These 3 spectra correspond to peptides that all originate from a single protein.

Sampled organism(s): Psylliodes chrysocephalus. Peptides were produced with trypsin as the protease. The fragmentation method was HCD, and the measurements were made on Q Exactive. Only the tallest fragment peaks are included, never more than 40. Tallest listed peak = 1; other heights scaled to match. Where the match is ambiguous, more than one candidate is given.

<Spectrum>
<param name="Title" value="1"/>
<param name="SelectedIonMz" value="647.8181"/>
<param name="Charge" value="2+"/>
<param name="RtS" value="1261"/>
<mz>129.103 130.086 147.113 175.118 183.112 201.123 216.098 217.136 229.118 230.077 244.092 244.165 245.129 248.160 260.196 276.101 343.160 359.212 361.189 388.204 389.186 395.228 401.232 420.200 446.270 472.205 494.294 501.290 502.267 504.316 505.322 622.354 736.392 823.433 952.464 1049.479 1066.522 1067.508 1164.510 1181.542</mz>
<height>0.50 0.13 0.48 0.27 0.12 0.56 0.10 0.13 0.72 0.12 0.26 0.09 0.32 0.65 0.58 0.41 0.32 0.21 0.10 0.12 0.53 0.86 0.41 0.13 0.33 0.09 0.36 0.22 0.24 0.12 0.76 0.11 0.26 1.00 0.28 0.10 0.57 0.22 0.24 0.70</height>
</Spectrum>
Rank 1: IDNESNQVFTK
Reliability: near certain
Annotation: 129.10 [y1-H2O], 130.09 [y1-NH3], 147.11 [y1], 201.12 [a2], 216.10 [NE-CO internal], 229.12 [b2], 230.08 [DN internal], 244.09 [NE internal], 248.16 [y2], 343.16 [b3], 395.23 [y3], 472.21 [b4], 494.29 [y4], 622.35 [y5], 736.39 [y6], 823.43 [y7], 952.46 [y8], 1049.48 [y9-NH3], 1066.52 [y9], 1164.51 [y10-NH3], 1181.54 [y10]

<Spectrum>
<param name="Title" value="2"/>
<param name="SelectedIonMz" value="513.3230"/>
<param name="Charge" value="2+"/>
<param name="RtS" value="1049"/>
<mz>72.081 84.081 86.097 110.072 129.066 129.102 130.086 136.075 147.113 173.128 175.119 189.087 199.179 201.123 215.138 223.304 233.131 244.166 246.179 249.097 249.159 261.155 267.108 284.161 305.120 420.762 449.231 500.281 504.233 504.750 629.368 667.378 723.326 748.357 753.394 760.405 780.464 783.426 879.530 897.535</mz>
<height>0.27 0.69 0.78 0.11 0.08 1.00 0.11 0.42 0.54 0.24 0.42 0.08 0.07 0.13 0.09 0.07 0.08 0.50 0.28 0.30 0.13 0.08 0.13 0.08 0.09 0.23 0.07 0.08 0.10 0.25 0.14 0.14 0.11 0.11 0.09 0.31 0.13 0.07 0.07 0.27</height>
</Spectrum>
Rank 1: KGPSTPVIVK
Reliability: near certain
Annotation: 72.08 [Imm-V], 84.08 [Imm-K-NH3], 86.10 [Imm-L/I], 129.10 [y1-H2O], 130.09 [y1-NH3], 147.11 [y1], 246.18 [y2], 420.76 [y8++], 667.38 [b7], 780.46 [b8], 879.53 [b9], 897.54 [y9]

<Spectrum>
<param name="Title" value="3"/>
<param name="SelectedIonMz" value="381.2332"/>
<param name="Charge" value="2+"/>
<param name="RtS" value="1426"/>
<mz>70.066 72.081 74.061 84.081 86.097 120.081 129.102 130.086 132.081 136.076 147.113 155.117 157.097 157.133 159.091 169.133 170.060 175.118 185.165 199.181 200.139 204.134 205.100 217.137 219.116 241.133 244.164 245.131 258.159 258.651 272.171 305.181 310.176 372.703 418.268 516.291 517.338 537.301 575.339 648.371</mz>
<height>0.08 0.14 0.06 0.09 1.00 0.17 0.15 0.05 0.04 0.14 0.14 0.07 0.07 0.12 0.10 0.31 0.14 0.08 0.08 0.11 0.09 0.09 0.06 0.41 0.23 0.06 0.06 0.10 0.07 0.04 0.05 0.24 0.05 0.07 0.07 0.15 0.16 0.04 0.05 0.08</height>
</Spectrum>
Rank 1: IMVITGK
Reliability: near certain
Annotation: 72.08 [Imm-V], 74.06 [Imm-T], 84.08 [Imm-K-NH3], 86.10 [Imm-L/I], 129.10 [y1-H2O], 130.09 [y1-NH3], 147.11 [y1], 204.13 [y2], 217.14 [a2], 245.13 [b2], 305.18 [y3], 418.27 [y4], 517.34 [y5], 648.37 [y6]

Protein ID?
Moesin/ezrin/radixin homolog 1 (PSYICH_LOCUS12471, A0A9P0D1A4).